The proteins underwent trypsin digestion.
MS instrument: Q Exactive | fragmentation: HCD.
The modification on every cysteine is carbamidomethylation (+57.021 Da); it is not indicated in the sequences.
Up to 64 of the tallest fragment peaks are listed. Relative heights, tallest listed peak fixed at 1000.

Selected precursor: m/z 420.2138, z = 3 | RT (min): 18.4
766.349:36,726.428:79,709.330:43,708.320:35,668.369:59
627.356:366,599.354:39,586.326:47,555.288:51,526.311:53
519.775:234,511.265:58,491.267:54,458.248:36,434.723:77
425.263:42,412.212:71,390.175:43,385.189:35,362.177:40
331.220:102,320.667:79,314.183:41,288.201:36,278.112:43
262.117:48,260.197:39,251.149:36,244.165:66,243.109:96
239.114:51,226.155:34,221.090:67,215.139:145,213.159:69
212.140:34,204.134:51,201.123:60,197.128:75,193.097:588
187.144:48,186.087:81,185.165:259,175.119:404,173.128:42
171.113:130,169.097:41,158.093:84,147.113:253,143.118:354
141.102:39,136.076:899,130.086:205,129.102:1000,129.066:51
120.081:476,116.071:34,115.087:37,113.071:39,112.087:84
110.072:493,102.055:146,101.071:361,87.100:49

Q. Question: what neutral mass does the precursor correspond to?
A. Evaluating 3 × (m/z − 1.00728) gives 1257.620 Da.

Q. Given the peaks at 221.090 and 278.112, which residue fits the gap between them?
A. That is a gap of 57.022, so it matches glycine (G) (residue mass 57.021).

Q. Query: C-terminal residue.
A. Arginine, R.

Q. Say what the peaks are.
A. 136.08 = imm(Y), 193.10 = a2, 110.07 = imm(H), 175.12 = y1, 519.78 = y9(2+), 102.06 = imm(E), 331.22 = y2, 112.09 = imm(R-NH3), 158.09 = y1-NH3, 320.67 = y5(2+), 434.72 = y7(2+), 221.09 = b2, 511.27 = y9-NH3(2+), 491.27 = y8(2+), 278.11 = b3, 385.19 = y6(2+)

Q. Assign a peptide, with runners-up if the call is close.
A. GYGLVEGHDRR
ID confidence: 99%

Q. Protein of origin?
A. Supervillin (SVIL, O95425), residues 1735 to 1745.

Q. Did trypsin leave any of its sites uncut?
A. It contains 1, located after R10.

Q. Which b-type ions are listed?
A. b2 and b3.

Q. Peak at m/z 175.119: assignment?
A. It is y1 at m/z 175.119: the last residue (R), charge 1+.